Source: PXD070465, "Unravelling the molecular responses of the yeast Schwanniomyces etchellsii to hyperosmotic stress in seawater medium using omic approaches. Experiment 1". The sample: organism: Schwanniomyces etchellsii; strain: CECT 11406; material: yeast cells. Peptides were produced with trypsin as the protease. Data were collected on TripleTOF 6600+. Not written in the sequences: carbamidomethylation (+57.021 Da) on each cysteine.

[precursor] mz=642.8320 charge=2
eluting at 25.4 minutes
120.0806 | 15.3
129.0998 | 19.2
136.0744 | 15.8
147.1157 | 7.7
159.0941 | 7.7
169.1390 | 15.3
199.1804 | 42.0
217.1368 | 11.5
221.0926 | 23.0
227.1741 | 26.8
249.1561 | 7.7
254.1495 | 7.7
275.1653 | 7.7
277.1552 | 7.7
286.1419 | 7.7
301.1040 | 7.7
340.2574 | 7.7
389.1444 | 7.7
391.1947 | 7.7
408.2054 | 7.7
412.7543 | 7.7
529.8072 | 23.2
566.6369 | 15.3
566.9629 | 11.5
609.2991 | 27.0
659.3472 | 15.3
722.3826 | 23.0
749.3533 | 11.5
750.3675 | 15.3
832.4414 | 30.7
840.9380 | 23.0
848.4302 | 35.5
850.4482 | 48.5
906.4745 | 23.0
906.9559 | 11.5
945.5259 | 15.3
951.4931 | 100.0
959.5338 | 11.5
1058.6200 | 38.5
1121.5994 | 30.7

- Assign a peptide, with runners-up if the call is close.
  YGLTGAIFATDR
P(correct): 99%

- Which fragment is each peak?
  391.1947 -> y3; 609.2991 -> y5; 722.3826 -> y6; 850.4482 -> y8; 951.4931 -> y9; 1121.5994 -> y11; 221.0926 -> b2; 832.4414 -> y8-H2O; 120.0806 -> imm(F); 136.0744 -> imm(Y)

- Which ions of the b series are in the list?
  b2.

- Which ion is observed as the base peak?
  The annotation at m/z 951.4931 is y9, which stands for the last 9 residues (TGAIFATDR), charge 1+.

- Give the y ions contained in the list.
  y3, y5, y6, y8, y9 and y11.

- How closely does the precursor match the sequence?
  Using the theoretical m/z of 642.8328, one obtains an error of -1.2 ppm.